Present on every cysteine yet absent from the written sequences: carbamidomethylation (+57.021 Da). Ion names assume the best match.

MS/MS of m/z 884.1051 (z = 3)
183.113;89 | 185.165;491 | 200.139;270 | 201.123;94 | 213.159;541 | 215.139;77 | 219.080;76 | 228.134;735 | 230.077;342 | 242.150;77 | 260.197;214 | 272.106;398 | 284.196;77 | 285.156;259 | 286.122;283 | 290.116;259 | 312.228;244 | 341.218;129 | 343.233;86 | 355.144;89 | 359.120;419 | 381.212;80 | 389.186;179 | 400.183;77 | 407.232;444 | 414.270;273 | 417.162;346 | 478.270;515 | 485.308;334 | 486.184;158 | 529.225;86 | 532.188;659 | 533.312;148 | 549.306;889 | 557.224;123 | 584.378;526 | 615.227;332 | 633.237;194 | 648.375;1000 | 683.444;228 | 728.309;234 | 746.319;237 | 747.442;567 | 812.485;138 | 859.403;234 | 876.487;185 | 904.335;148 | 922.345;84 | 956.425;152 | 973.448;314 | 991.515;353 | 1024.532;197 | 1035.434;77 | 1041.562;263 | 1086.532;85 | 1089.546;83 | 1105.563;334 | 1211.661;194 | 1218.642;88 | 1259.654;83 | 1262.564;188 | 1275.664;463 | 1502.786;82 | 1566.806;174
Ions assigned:
260.197	y_2 +IK
407.232	y_3 +M[Oxidation]
478.270	y_4 +A
549.306	y_5 +A
648.375	y_6 +V
747.442	y_7 +V
876.487	y_8 +E
991.515	y_9 +D
1105.563	y_10 +N
1218.642	y_11 +L
1275.664	y_12 +G
1502.786	y_14 +NL
290.116	b_3 +ASM
922.345	b_9
1035.434	b_10 +I
1262.564	b_12 +LN
343.233	y_3-CH4SO
414.270	y_4-CH4SO
485.308	y_5-CH4SO
584.378	y_6-CH4SO
683.444	y_7-CH4SO
812.485	y_8-CH4SO
1041.562	y_10-CH4SO
1211.661	y_12-CH4SO
272.106	b_3-H2O
557.224	b_6-H2O
904.335	b_9-H2O
242.150	internal-VAA
284.196	internal-LGL
285.156	internal-NLG
286.122	internal-MPG
341.218	internal-ILN
359.120	internal-NDE
389.186	internal-VAAM[Oxidation]
400.183	internal-GLND
417.162	internal-MPGM
532.188	internal-PGMMD
633.237	internal-PGMMDT
First choice: ASMPGMMDTILNLGLNDEVVAAM[Oxidation]IK - 0.99
Elemental formula: C112H192N28O37S4; Monoisotopic mass: 2649.2886 Da; Explained intensity: 66%; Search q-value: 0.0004; Measured neutral mass: 2649.293 Da; Order not fixed by the main ion series: A1-M3, P4-T9, I24-K25

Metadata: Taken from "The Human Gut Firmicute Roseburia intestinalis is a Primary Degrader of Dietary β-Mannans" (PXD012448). The specimen is from Roseburia intestinalis L1-82. Sample conditions: strain: L1-82; genome: PRJNA30005; medium: YCFA with 0.5% acetylated galactoglucomannan; time: mid-exponential phase. Enzymatic digestion was performed using trypsin. Recorded with HCD fragmentation (instrument: Q Exactive).